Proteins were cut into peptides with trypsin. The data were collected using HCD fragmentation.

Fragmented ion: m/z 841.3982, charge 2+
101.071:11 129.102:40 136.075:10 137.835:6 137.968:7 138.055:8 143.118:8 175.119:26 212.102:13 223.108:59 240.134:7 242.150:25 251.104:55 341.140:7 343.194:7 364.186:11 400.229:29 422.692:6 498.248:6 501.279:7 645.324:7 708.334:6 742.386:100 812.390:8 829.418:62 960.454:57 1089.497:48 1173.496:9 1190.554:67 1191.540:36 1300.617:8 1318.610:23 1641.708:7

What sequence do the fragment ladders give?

The neutral mass is 1680.782 Da for the 2+ precursor at m/z 841.3982.

y ions read from the C-terminal end; the starting point is water plus a proton (19.018):
y1 175.119: +156.101 = R
y3 400.229: +225.110 = a gap that could be P + Q
y4 501.279: +101.050 = T
y6 645.324: +144.045 = a gap that could be G + S
y7 742.386: +97.062 = P
y8 829.418: +87.032 = S
y9 960.454: +131.036 = M
y10 1089.497: +129.043 = a mass that would fit E
y11 1190.554: +101.057 = T
y12 1318.610: +128.056 = Q
Gap from the last y ion to MH+: 363.18 = an unassigned stretch

b series, read from the N-terminus, beginning at a proton (1.007):
b2 251.104: +250.097 = a gap that could be S + Y
b3 364.186: +113.082 = L/I

Reading, N- to C-terminus: [250.097]LQT[129.043]MSP[144.045]T[225.110]R (unresolved stretches are given as masses). I and L are not distinguished.

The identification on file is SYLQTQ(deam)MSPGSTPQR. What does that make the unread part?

SY accounts for the 250.097 gap (calc. 250.095).
Q(deam) accounts for the 129.043 gap (calc. 129.043).
GS accounts for the 144.045 gap (calc. 144.053).
PQ accounts for the 225.110 gap (calc. 225.111).
The whole peptide comes to 1680.778 Da, against 1680.782 measured.

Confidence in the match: 99%
Annotation: imm(Q) at 101.07 | imm(Y) at 136.08 | y1 at 175.12 | a2 at 223.11 | internal LQ at 242.15 | b2 at 251.10 | b3 at 364.19 | y3 at 400.23 | y4 at 501.28 | y6 at 645.32 | y7 at 742.39 | y8-17 at 812.39 | y8 at 829.42 | y9 at 960.45 | y10 at 1089.50 | y11 at 1190.55 | y12-18 at 1300.62 | y12 at 1318.61